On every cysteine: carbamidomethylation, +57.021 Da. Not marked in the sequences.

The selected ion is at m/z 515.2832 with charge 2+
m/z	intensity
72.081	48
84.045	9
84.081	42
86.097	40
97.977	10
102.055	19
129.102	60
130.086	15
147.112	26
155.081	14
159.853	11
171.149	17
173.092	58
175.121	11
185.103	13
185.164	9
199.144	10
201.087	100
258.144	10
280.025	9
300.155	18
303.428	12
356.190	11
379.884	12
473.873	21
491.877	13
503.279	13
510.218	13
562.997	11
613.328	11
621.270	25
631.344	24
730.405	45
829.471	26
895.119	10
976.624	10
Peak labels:
y(1) +K: 147.112
y(4) +QVE: 503.279
y(5) +Q: 631.344
y(6) +V: 730.405
y(7) +V: 829.471
b(2) +AE: 201.087
b(3) +V: 300.155
y(1)-H2O: 129.102
y(1)-NH3: 130.086
y(2)-H2O: 258.144
y(5)-H2O: 613.328
a(2): 173.092
int. VV-CO: 171.149
int. VV: 199.144
int. VQQ: 356.190
imm. V: 72.081
imm. E-H2O: 84.045
imm. K-NH3: 84.081
imm. E: 102.055
Best hit: AEVVQQVEK
Estimated probability: 0.99
Modified residues: none
Chemical formula: C44H76N12O16
Theoretical neutral mass: 1028.5502 Da
Precursor error: +1.6 ppm
Cleavages seen: 5 of 8
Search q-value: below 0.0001
Source protein: 6-phospho-beta-glucosidase (BATR1942_17235, A0ABM5M2X5)
Protein positions: 281-289
Neutral mass: 1028.552 Da
Order not fixed by the main ion series: A1-E2, Q6-E8

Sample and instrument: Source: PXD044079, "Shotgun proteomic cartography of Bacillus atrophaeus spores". Organism(s): Bacillus atrophaeus ATCC 9372. Sample conditions: strain: ATCC 9372; material: spores; extract: SDS-PAGE single band, trypsin digest. Proteolysis: trypsin. MS/MS acquired on Q Exactive HF.